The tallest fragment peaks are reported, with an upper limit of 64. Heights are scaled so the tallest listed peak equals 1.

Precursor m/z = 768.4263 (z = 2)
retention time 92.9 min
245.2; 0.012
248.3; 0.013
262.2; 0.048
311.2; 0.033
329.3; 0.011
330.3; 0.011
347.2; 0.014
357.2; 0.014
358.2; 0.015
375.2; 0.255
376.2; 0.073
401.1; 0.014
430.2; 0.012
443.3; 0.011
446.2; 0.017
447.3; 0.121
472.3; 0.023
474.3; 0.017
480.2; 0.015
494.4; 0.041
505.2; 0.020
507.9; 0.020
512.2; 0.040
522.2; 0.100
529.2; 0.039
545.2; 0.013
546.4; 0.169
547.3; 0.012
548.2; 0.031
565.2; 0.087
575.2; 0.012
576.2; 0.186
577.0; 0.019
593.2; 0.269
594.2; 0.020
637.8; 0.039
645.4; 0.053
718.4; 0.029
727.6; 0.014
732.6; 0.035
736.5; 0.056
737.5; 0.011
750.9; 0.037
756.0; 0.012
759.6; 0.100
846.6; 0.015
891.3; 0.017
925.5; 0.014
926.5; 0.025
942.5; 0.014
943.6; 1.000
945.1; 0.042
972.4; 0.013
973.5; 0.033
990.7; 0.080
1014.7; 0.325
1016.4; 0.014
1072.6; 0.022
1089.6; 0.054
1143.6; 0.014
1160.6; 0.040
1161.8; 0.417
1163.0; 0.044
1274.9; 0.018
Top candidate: M[+15.9949]NIFAPNSVVAK[+229.1629]
ID confidence: 99%
Not ruled out: -
Mods: oxidation on M1 and a TMT 6/10/11-plex tag on K12
Calculated mass: 1534.8380 Da
Cleavages seen: 9 of 11
Protein: 60S ribosomal protein L18a (PAPYR_6973, A0ABQ8UL49)
Organism: Paratrimastix pyriformis
Neutral mass: 1534.838 Da
Ion assignments: 447.3: y2 | 546.4: y3 | 645.4: y4 | 732.6: y5 | 943.6: y7 | 472.3: y7^2 | 1014.7: y8 | 1161.8: y9 | 637.8: y10^2 | 262.2: b2 | 375.2: b3 | 522.2: b4 | 593.2: b5 | 990.7: b9 | 1089.6: b10 | 1160.6: b11 | 926.5: y7-NH3 | 576.2: b5-NH3 | 973.5: b9-NH3 | 1072.6: b10-NH3 | 565.2: a5 | 759.6: parent-H2O^2 | 547.3: y3 isotope | 577.0: b5-NH3 isotope | 594.2: b5 isotope

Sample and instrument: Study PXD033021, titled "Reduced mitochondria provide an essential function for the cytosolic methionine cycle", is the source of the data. Sample from Paratrimastix pyriformis. The sample: material: cells; tmt channels: differential centrifugation subcellular fractions (LOPIT). Enzymatic digestion was performed using trypsin. MS instrument: Orbitrap Fusion | fragmentation: CID. Low-resolution MS/MS; allow 0.5 m/z on fragment masses.